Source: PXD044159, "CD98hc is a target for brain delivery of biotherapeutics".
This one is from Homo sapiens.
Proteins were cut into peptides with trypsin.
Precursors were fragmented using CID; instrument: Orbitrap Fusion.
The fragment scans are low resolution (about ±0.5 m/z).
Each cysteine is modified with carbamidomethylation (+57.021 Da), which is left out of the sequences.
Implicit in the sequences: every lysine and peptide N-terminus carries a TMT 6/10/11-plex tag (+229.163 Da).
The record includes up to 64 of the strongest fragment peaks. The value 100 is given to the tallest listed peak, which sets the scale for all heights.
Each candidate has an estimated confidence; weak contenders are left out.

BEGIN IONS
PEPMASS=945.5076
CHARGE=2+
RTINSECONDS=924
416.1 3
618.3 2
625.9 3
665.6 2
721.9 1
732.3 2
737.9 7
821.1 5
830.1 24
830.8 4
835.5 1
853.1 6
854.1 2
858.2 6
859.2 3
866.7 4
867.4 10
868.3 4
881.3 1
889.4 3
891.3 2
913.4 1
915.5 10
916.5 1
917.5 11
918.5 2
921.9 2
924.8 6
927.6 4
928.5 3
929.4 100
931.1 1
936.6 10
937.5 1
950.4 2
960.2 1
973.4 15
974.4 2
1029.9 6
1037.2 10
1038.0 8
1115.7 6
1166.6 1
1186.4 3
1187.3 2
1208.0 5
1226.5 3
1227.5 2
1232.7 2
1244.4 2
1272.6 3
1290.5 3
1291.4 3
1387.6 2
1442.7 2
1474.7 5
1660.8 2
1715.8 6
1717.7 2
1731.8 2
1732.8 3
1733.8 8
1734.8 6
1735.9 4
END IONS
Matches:
1. GESGKP(+15.99)GANGLSGER, probability 70%
Labelled peaks: 973.4: y10, 917.5: b5, 936.6: precursor-H2O++, 737.9: y13++, 1715.8: b14, 1474.7: y13, 889.4: a5, 1272.6: b9, 416.1: b2, 618.3: y6, 918.5: b5 M+1, 974.4: y10 M+1